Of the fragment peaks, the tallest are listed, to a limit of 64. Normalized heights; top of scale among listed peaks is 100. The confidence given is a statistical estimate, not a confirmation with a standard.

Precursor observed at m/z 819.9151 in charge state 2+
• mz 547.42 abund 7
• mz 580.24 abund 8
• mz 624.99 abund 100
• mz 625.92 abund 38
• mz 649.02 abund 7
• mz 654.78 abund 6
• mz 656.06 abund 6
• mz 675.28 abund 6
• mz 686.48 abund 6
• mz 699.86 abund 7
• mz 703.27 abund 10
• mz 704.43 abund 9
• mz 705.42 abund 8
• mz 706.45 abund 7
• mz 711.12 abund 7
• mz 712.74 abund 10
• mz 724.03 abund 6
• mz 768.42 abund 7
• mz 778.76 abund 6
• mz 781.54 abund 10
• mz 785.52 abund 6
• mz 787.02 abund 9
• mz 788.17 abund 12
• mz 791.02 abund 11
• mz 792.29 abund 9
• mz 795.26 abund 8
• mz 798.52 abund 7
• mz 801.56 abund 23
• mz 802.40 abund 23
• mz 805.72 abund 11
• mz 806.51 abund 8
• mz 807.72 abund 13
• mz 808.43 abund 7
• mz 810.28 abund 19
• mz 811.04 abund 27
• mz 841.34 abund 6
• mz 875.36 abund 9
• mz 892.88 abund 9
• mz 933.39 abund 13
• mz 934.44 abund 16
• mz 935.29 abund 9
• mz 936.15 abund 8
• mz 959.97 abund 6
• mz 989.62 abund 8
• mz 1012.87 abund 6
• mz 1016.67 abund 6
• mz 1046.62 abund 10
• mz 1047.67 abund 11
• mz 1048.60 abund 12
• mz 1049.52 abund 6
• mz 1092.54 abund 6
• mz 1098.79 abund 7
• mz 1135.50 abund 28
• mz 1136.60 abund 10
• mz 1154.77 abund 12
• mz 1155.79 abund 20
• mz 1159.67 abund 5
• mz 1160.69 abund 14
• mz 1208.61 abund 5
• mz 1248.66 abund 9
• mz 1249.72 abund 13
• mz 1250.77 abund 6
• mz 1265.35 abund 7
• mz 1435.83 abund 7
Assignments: {"624.99": "y12²⁺", "1135.50": "y11", "811.04": "prec-H2O²⁺", "933.39": "y9", "1048.60": "y10", "1136.60": "y11 iso1", "1248.66": "y12", "711.12": "y14²⁺", "547.42": "y5", "1435.83": "b14", "1092.54": "b11", "1049.52": "y10 iso1"}
Putative peptide: FATALSDSGEITLEGK
Certainty: 0.90
Chemical formula: C71H115N17O27 | Error: +0.5 ppm | Bond coverage: 7 of 15 | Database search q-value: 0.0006 | Protein match: D-3-phosphoglycerate dehydrogenase (KP509_37G066600, A0A8T2Q8V3) | Location: 514-529 | Organism: Ceratopteris richardii | Measured neutral mass: 1637.816 Da | Residues whose order the peaks leave open: F1-A2, T3-A4, S8-I11, T12-E14, G15-K16

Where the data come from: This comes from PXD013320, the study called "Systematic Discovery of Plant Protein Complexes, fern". Species of origin: Ceratopteris richardii. Conditions of this sample: run type: fraction series; material: frond extract; extract: native extract, size exclusion chromatography. Cleavage enzyme: trypsin. Instrument: Orbitrap Fusion. Fragment tolerance: 0.5 m/z.